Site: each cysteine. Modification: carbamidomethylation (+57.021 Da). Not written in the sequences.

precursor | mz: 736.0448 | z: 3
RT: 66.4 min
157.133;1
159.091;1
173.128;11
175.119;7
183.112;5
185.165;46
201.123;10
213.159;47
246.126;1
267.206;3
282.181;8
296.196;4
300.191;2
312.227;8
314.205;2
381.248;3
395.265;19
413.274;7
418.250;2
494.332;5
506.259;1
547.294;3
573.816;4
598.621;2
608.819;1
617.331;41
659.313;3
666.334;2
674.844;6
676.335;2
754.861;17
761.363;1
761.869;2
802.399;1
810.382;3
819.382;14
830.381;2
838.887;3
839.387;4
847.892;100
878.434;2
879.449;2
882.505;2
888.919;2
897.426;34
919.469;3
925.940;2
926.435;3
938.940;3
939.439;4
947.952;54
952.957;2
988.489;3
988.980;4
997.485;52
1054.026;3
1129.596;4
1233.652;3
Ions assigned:
  175.119 y1
  418.250 y3
  547.294 y4
  676.335 y5
  573.816 y9^2+
  1233.652 y10
  617.331 y10^2+
  674.844 y11^2+
  754.861 y12^2+
  819.382 y13^2+
  847.892 y14^2+
  897.426 y15^2+
  947.952 y16^2+
  997.485 y17^2+
  1054.026 y18^2+
  213.159 b2
  312.227 b3
  413.274 b4
  659.313 y5-17
  919.469 y7-17
  1129.596 y9-17
  608.819 y10-17^2+
  666.334 y11-17^2+
  810.382 y13-18^2+
  838.887 y14-18^2+
  839.387 y14-17^2+
  888.919 y15-17^2+
  938.940 y16-18^2+
  939.439 y16-17^2+
  395.265 b4-18
  494.332 b5-18
  185.165 a2
  173.128 int. VT-28
  183.112 int. VT-18
  201.123 int. VT
  282.181 int. VTV-18
  296.196 int. IVT-18
  300.191 int. VTV
  314.205 int. IVT
Best candidate: VIVTVGECDSPIFIEESRR
Posterior probability: 0.99
Modified residues: only the fixed ones
Calculated mass: 2205.1100 Da
Intensity explained: 94%
Bonds covered: 14 of 18
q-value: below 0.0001
Protein's organism: Nasonia vitripennis
Precursor neutral mass: 2205.113 Da
Order not shown by the fragments: P11-I14, S17-R18

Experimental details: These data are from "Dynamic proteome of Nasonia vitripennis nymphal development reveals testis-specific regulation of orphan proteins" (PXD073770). This one is from Nasonia vitripennis. Peptides were produced with trypsin as the protease. Measurements were performed with Q Exactive HF as the instrument.